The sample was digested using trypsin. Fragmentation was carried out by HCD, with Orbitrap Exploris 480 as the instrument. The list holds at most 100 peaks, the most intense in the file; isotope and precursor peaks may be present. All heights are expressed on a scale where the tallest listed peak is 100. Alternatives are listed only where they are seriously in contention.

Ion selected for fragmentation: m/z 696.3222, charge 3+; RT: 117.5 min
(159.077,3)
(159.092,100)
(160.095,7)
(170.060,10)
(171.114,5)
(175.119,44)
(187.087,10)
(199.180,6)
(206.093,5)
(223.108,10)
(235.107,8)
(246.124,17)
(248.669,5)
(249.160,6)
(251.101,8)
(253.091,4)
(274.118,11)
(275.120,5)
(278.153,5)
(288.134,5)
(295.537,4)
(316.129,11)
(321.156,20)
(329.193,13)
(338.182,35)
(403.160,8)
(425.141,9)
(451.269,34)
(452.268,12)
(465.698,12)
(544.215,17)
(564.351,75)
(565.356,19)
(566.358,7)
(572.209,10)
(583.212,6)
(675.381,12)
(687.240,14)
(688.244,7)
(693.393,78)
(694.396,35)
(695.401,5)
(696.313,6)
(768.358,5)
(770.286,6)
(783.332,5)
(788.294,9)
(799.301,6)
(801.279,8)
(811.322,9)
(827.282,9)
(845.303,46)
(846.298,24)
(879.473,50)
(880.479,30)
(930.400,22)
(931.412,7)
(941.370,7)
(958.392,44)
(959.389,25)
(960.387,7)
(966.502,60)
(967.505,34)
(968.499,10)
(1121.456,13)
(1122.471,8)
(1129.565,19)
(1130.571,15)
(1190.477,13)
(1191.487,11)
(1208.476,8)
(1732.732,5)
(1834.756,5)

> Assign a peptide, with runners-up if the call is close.
FDDGHDTGIYSWELLYR
Match confidence: 99%

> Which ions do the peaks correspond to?
- 175.119: y1
- 338.182: y2
- 451.269: y3
- 564.351: y4
- 693.393: y5
- 879.473: y6
- 966.502: y7
- 1129.565: y8
- 572.209: b5
- 687.240: b6
- 788.294: b7
- 845.303: b8
- 958.392: b9
- 1121.456: b10
- 1208.476: b11
- 321.156: y2-NH3
- 675.381: y5-H2O
- 1190.477: b11-H2O
- 235.107: a2
- 544.215: a5
- 930.400: a9
- 159.077: int(TG)
- 171.114: int(GI)
- 223.108: int(YS-CO)
- 246.124: int(SW-CO)
- 251.101: int(YS)
- 253.091: int(HD)
- 274.118: int(SW)
- 288.134: int(WE-CO)
- 316.129: int(WE)
- 403.160: int(SWE)
- 425.141: int(DDGH)
- 159.092: imm. W
- 160.095: imm. W isotope
- 275.120: int(SW) isotope
- 452.268: y3 isotope
- 565.356: y4 isotope
- 566.358: y4 2nd isotope
- 688.244: b6 isotope
- 694.396: y5 isotope
- 695.401: y5 2nd isotope
- 880.479: y6 isotope
- 959.389: b9 isotope
- 960.387: b9 2nd isotope
- 967.505: y7 isotope
- 1130.571: y8 isotope
- 1191.487: b11-H2O isotope

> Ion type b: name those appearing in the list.
b5, b6, b7, b8, b9, b10 and b11.

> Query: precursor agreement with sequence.
Since the calculated m/z is 696.3217, the error works out to +0.7 ppm.

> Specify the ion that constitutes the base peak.
The peak at m/z 159.092 is assigned to imm. W, which represents the immonium ion of tryptophan.

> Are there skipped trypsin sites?
It has none.